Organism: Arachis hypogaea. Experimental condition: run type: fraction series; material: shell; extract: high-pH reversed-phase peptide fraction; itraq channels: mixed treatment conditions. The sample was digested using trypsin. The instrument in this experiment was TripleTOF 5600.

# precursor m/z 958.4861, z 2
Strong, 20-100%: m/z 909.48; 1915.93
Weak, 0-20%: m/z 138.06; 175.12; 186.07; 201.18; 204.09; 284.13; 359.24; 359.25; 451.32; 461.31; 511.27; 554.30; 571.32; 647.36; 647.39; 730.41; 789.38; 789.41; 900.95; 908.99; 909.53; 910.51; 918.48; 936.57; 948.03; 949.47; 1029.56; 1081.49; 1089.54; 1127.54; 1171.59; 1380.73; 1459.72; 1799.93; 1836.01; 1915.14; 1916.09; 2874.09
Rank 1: IHDAVVTVPAYFNDAQR (0.60)
Observed mass: 1914.958 Da
Ion assignments: 175.12 -> y1; 949.47 -> p-H2O^2; 1081.49 -> y9